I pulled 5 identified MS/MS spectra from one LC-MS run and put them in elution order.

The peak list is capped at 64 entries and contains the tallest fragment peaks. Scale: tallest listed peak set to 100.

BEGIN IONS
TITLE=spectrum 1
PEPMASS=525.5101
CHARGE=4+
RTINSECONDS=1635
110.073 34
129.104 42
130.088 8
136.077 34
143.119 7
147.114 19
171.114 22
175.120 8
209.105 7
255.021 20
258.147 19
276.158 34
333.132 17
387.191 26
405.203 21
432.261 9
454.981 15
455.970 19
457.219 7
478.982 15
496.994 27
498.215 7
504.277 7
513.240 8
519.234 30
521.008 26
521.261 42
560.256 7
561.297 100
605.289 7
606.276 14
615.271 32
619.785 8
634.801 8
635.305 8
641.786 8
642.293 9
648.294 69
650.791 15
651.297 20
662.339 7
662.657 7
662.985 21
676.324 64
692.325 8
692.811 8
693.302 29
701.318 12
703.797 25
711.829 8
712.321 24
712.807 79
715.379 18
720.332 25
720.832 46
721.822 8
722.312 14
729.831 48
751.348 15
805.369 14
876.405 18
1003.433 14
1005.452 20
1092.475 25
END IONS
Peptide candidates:
* [Acetyl]-RESKLGSAHSEAENGVEEK 90%
Calculated monoisotopic mass: 2097.9927 Da | Precursor error: +8.9 ppm
Labelled peaks:
- y5, 561.30
- precursor-NH3++++, 521.26
- y1-H2O, 129.10
- y2, 276.16
- imm H, 110.07
- y3-H2O, 387.19
- precursor-H2O++++, 521.01
- y3, 405.20
- y2-H2O, 258.15
- y1, 147.11
- y11-NH3++, 606.28
- y12-NH3++ 13C, 642.29
- y12-NH3++, 641.79
- y1-NH3, 130.09
- y4, 504.28

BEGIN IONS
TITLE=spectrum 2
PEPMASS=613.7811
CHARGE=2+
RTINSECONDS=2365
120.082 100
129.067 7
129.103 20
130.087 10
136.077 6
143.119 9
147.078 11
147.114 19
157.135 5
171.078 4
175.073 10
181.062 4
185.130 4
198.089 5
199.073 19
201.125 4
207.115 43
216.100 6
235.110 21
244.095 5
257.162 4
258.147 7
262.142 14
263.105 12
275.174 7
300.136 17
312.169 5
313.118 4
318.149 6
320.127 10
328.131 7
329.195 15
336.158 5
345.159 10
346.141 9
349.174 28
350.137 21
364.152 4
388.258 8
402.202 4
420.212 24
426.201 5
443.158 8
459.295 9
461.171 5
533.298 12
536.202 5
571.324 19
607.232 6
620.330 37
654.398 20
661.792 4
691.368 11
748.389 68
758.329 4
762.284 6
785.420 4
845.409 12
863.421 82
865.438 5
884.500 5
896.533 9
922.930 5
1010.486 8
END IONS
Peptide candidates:
* [Acetyl]-SSFDGASLASDK 99%
Calculated monoisotopic mass: 1225.5463 Da | Precursor error: +1.1 ppm
Labelled peaks:
- imm F, 120.08
- y9, 863.42
- y8, 748.39
- internal SF-CO, 207.12
- y6, 620.33
- y3, 349.17
- y4, 420.21
- internal SF, 235.11
- internal SFD, 350.14
- y1-H2O, 129.10
- b2-H2O, 199.07
- y1, 147.11
- y2, 262.14
- y9-H2O, 845.41
- y5, 533.30
- internal FD, 263.11
- y7, 691.37
- y1-NH3, 130.09
- internal FDG, 320.13
- b3-H2O, 346.14
- y10, 1010.49
- internal GA, 129.07
- internal GAS, 216.10
- b5, 536.20
- internal DGA, 244.10
- a3, 336.16
- b4-H2O, 461.17
- internal LA-CO, 157.14
- internal GAS-H2O, 198.09
- b3, 364.15
- internal SL, 201.13
- internal LA, 185.13
- y4-H2O, 402.20

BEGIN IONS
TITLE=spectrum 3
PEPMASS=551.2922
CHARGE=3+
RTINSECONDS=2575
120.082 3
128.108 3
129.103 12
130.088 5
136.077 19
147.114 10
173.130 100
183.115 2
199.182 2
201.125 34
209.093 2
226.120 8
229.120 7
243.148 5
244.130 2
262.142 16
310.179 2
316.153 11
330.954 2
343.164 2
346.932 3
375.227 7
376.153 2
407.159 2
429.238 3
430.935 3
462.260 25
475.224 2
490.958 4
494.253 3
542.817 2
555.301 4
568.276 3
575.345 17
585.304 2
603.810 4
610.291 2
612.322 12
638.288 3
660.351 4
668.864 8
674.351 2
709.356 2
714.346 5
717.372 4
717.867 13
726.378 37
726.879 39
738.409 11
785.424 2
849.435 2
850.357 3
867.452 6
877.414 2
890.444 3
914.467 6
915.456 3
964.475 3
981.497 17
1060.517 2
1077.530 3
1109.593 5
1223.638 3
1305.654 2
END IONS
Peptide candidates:
* SLDLNKNEYLSLDK 99%
Calculated monoisotopic mass: 1650.8465 Da | Precursor error: +5.0 ppm
Labelled peaks:
- a2, 173.13
- y12++ 13C, 726.88
- y12++, 726.38
- b2, 201.13
- y4, 462.26
- imm Y, 136.08
- y5, 575.35
- y8, 981.50
- y2, 262.14
- y12-NH3++, 717.87
- y1-H2O, 129.10
- y10++, 612.32
- b3, 316.15
- y6, 738.41
- y1, 147.11
- y11++, 668.86
- internal LD, 229.12
- y3, 375.23
- y7, 867.45
- b8, 914.47
- internal NK, 243.15
- y1-NH3, 130.09
- y9, 1109.59
- y9++, 555.30
- y10-NH3++, 603.81
- y12-H2O++, 717.37
- y11-NH3++, 660.35
- b9, 1077.53
- y8-NH3, 964.48
- y10, 1223.64
- b4, 429.24
- y7-H2O, 849.44
- internal DLN, 343.16
- y2-H2O, 244.13
- b7, 785.42
- internal NEY, 407.16
- b2-H2O, 183.12

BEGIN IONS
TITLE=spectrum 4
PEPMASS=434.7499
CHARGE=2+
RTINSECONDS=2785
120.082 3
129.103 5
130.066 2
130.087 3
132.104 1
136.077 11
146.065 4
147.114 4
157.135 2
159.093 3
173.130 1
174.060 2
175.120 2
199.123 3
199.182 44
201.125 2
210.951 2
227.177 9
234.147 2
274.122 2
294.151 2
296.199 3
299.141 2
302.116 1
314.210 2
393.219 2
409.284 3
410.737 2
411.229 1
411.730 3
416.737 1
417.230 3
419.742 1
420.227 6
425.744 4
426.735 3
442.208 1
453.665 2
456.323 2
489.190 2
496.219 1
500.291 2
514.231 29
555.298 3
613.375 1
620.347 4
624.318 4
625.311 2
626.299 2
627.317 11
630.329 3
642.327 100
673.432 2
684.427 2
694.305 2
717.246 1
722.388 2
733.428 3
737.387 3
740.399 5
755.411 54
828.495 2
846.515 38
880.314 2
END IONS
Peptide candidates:
* LLKGYM[Oxidation]K 90%
Calculated monoisotopic mass: 867.4888 Da | Precursor error: -4.1 ppm
Labelled peaks:
- y5, 642.33
- y6, 755.41
- a2, 199.18
- y4, 514.23
- imm Y, 136.08
- b2, 227.18
- y1-H2O, 129.10
- precursor-H2O++, 425.74
- y1, 147.11
- y1-NH3, 130.09
- y2, 294.15
- b6, 722.39
- y4-H2O, 496.22

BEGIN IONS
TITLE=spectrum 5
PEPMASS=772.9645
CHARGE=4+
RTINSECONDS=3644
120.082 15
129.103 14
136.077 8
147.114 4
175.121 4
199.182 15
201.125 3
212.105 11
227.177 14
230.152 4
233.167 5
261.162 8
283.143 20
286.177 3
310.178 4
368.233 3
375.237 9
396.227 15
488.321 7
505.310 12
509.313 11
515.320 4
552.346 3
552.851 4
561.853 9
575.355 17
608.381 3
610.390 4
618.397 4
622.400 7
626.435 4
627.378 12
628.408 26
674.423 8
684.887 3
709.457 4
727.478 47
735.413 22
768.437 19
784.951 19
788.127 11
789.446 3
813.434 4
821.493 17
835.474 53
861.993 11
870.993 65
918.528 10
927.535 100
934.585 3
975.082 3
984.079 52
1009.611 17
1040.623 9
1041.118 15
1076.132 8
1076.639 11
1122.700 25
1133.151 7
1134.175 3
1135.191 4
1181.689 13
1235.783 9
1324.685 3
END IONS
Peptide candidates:
* TKTALLVPNALIIATVTDRYIFVSLLSR 99%
Calculated monoisotopic mass: 3087.8060 Da | Precursor error: +7.4 ppm
Labelled peaks:
- y16++, 927.54
- y15++, 870.99
- y14++, 835.47
- y17++, 984.08
- b7, 727.48
- b6, 628.41
- b11, 1122.70
- y12++, 735.41
- internal PNA, 283.14
- y13++, 784.95
- y5, 575.36
- y7, 821.49
- b10, 1009.61
- internal LL-CO, 199.18
- internal PNAL, 396.23
- imm F, 120.08
- y18++ 13C, 1041.12
- internal LL, 227.18
- y21++, 1181.69
- y10++, 627.38
- b10++, 505.31
- y19++ 13C, 1076.64
- internal PNALI, 509.31
- internal PN, 212.11
- y21+++, 788.13
- y15-H2O++, 861.99
- y16-H2O++, 918.53
- y18++, 1040.62
- b11++, 561.85
- y3, 375.24
- b12, 1235.78
- imm Y, 136.08
- y19++, 1076.13
- internal IF, 261.16
- y6, 674.42
- y4, 488.32
- internal PNALII, 622.40
- y20++, 1133.15
- internal IF-CO, 233.17
- b7-H2O, 709.46
- b11-H2O++, 552.85
- y1, 175.12
- b6-H2O, 610.39
- b2, 230.15
- b5, 515.32
- b12++, 618.40
- y17-H2O++, 975.08
- internal TV, 201.13
- y11++, 684.89
- internal TAL, 286.18
- y8, 934.59

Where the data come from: Organism(s): Homo sapiens. Proteins were proteolysed with trypsin. Fragmented by HCD.